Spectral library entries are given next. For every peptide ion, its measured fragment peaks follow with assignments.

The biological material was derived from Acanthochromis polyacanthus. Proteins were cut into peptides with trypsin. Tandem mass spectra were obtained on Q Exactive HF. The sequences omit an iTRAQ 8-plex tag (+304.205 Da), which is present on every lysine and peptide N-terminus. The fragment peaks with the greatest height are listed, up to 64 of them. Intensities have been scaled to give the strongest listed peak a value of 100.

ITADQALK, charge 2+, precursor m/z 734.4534
[139.087,20]
[141.093,10]
[141.104,22]
[143.100,39]
[145.110,44]
[147.108,34]
[149.116,18]
[157.097,9]
[159.104,3]
[160.088,6]
[161.111,17]
[162.094,6]
[163.098,6]
[163.111,3]
[165.118,10]
[188.110,10]
[201.183,100]
[203.184,18]
[205.190,35]
[219.194,66]
[221.194,13]
[223.201,20]
[233.131,2]
[265.141,11]
[305.210,37] [whole tag]
[362.232,3]
[376.246,3]
[388.284,3]
[390.299,15] [a(1)+]
[404.277,7]
[418.295,69] [b(1)+]
[451.249,3]
[451.316,52] [y(1)+]
[483.328,6]
[501.331,7] [b(2)-H2O+]
[519.342,7] [b(2)+]
[564.398,13] [y(2)+]
[586.382,6]
[590.377,7] [b(3)+]
[604.393,3]
[635.436,7] [y(3)+]
[691.388,5]
[705.407,18] [b(4)+]
[746.431,3]
[763.500,10] [y(4)+]
[776.473,3]
[833.469,11] [b(5)+]
[878.516,6] [y(5)+]
[904.502,16] [b(6)+]
[949.557,2] [y(6)+]
[986.506,6]
[1017.577,12] [b(7)+]
[1050.603,18] [y(7)+]
[1052.571,3]
[1145.680,3]
[1162.665,6]
[1163.688,34]
[1165.672,9]
[1249.705,7]
[1320.760,2]
[1323.807,3]
[1325.770,3]
[1327.799,2]
[1328.783,2]
Certainty: 0.99